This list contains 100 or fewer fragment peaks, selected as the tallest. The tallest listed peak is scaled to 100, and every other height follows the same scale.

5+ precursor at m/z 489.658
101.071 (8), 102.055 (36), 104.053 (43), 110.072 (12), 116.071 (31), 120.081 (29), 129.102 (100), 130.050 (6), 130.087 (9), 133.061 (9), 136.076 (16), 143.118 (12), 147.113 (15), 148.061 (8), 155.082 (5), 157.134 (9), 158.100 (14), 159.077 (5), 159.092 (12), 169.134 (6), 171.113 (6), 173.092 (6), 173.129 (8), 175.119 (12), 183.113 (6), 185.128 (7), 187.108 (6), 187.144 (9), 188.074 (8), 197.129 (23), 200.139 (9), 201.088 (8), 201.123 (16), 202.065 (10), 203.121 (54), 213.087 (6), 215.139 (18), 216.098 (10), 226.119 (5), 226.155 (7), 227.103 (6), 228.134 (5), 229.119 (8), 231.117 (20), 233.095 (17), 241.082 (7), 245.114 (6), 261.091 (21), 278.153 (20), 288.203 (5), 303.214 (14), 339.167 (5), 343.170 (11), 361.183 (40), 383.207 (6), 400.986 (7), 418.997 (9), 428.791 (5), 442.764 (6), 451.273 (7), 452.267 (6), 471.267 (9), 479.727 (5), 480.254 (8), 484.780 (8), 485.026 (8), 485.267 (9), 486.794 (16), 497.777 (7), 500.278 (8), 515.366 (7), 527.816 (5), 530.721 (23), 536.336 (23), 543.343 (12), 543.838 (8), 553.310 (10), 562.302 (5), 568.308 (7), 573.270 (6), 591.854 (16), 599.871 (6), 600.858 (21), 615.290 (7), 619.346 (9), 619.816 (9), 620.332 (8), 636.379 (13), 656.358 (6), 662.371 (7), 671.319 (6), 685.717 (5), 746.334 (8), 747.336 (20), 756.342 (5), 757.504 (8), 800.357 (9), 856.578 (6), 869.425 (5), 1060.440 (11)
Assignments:
101.071,Q immonium
102.055,E immonium
104.053,M immonium
129.102,y(1)-H2O
130.087,y(1)-NH3
147.113,y(1)
233.095,a(2)
261.091,b(2)
343.170,int RAD
428.791,y(7)++
515.366,y(4)
527.816,y(9)-NH3++
530.721,b(9)++
536.336,y(9)++
591.854,y(10)-H2O++
600.858,y(10)++
619.346,y(16)+++
636.379,y(11)++
685.717,y(18)+++
757.504,y(6)
856.578,y(7)
1060.440,b(9)
Best hit: MEEAQERADIAESQVNKLRVK
Conf.: 0.99
Mods: none
Elemental formula: C101H174N32O36S
Intensity explained: 34%
Bond coverage: 11 of 20
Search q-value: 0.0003
Neutral mass: 2443.254 Da

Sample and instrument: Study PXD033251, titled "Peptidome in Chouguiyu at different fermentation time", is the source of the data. Derived from Siniperca chuatsi. Protease digestion: not performed. Peptides were fragmented with HCD and the spectra were recorded on Q Exactive HF.